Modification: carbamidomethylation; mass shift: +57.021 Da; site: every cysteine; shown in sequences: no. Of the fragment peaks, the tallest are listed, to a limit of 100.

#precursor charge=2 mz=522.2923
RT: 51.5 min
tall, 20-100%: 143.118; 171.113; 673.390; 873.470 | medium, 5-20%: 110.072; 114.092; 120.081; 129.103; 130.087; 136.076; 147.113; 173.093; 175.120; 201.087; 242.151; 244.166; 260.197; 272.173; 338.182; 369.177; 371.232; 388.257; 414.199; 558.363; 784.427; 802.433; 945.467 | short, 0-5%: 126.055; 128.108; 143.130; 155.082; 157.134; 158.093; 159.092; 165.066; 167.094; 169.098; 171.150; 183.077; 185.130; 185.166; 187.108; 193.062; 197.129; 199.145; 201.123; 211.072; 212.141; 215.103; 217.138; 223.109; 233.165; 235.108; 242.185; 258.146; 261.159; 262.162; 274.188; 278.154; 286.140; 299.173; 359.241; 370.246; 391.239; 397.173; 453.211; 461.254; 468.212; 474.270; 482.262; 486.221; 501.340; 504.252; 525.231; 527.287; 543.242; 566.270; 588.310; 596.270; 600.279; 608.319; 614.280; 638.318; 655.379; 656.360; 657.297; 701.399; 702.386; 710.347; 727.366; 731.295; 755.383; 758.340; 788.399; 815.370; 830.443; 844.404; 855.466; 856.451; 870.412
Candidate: AVAEN[Deamidated]GIQLK
Posterior probability: 99%
Formula: C45H78N12O16 | Precursor error: +4.0 ppm | Matched intensity: 65% | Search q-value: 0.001 | Protein match: TSP C-terminal domain-containing protein (A0A8R2R0G2) | Position in protein: 991-1000 | Species: Bombyx mori | Neutral mass: 1042.570 Da
Ions assigned: 147.113 -> y1, 260.197 -> y2, 388.257 -> y3, 501.340 -> y4, 558.363 -> y5, 673.390 -> y6, 802.433 -> y7, 873.470 -> y8, 171.113 -> b2, 242.151 -> b3, 486.221 -> b5, 543.242 -> b6, 129.103 -> y1-H2O, 130.087 -> y1-NH3, 242.185 -> y2-H2O, 370.246 -> y3-H2O, 371.232 -> y3-NH3, 656.360 -> y6-NH3, 784.427 -> y7-H2O, 855.466 -> y8-H2O, 856.451 -> y8-NH3, 468.212 -> b5-H2O, 525.231 -> b6-H2O, 638.318 -> b7-H2O, 143.118 -> a2, 173.093 -> int AE-CO, 183.077 -> int AE-H2O, 201.087 -> int AE, 286.140 -> int N[Deamidated]GI, 299.173 -> int GIQ, 414.199 -> int N[Deamidated]GIQ

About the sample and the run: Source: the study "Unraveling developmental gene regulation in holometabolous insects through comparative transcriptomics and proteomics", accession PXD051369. The sample was prepared from Bombyx mori. Experimental condition: material: whole animal; time: pupa, day 3 post-pupation; stage: pupa. Proteins were cut into peptides with trypsin. Spectra were recorded on Orbitrap Exploris 480 using HCD fragmentation.